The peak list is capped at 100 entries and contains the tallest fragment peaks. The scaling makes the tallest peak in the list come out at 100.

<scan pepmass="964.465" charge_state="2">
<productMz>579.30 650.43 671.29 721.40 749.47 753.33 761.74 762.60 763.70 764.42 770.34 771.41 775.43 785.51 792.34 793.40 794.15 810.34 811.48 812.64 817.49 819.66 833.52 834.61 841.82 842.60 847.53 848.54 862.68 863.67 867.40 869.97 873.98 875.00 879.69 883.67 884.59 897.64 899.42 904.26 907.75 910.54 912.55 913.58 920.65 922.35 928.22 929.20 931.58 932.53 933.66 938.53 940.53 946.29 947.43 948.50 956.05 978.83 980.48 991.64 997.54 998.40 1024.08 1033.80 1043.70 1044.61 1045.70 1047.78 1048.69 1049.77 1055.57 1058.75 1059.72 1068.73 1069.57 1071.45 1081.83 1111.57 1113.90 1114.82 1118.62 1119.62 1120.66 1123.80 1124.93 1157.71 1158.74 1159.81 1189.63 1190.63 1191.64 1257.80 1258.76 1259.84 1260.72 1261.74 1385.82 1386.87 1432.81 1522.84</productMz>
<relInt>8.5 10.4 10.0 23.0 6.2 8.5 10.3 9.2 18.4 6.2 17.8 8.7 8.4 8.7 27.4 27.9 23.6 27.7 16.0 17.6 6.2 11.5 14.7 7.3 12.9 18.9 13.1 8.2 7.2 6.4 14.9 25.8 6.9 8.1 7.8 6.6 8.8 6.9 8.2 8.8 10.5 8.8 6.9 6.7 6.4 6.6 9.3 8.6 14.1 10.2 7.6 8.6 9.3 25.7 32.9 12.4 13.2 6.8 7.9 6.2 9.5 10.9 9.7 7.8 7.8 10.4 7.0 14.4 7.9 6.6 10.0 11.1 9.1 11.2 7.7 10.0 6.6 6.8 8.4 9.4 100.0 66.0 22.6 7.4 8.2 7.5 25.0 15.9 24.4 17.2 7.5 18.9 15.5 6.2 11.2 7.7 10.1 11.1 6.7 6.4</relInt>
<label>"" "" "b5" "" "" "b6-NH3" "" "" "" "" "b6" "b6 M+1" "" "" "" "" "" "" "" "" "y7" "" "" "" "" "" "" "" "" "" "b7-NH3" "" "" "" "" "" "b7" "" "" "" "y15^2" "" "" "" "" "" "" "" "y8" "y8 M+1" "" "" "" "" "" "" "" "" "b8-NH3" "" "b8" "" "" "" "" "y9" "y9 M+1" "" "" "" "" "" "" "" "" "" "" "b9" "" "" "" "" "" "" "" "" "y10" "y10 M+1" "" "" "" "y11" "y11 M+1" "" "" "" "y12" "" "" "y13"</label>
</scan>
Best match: NMC[Carbamidomethyl]HQVNINSLEEVIK (near certain)
Chemical formula: C80H134N24O27S2; Theoretical neutral mass: 1926.9292 Da; Intensity explained: 19%; Cleavages seen: 8 of 15; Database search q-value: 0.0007; Protein match: Eukaryotic translation initiation factor 3 subunit A (CHLRE_13g564250v5, A0A2K3CZ51); Residues: 83-98

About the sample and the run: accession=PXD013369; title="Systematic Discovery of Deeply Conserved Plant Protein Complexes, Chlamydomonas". Organism: Chlamydomonas reinhardtii. Proteins were digested with trypsin. Low-resolution MS/MS; allow 0.5 m/z on fragment masses.